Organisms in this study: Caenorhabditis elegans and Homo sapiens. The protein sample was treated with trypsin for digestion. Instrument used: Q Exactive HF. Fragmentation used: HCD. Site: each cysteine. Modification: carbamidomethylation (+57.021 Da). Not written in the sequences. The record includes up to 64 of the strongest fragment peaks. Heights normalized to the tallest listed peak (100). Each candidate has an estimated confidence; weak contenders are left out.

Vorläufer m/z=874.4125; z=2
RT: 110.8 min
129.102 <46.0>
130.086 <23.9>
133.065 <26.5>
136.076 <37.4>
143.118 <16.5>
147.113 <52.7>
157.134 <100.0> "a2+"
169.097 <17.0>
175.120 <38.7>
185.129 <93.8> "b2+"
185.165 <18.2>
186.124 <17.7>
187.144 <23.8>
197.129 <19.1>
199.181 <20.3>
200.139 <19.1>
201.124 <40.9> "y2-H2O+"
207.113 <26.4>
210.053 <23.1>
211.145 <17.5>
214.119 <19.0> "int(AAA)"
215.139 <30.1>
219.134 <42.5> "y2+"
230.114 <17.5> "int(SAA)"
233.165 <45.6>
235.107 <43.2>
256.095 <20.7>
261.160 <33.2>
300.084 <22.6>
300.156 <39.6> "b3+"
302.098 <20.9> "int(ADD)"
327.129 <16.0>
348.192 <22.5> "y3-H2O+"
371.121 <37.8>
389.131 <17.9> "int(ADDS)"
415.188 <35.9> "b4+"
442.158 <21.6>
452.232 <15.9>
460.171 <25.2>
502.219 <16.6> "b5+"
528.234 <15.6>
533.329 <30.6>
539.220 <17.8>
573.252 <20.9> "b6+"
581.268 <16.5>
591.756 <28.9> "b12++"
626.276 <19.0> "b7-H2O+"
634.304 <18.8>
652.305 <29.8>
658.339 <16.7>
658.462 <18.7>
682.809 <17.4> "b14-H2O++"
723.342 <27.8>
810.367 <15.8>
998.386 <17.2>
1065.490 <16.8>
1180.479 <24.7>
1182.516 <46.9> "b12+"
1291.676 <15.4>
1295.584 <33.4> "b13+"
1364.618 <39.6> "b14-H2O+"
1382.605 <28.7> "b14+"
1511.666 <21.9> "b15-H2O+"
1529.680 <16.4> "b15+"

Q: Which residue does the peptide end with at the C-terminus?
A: It is serine (S).

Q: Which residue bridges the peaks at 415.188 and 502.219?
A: It works out to 87.031, which fits serine (S) (residue mass 87.032).

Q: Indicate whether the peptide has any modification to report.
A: No, none to report.

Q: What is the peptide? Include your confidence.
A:
1. LADDSAAAESHNISFLS [99%]

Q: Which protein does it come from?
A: Probable coatomer subunit beta' (copb-2, Q20168, Caenorhabditis elegans), residues 714 to 730.

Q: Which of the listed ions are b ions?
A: b2, b3, b4, b5, b6, b12, b13, b14 and b15.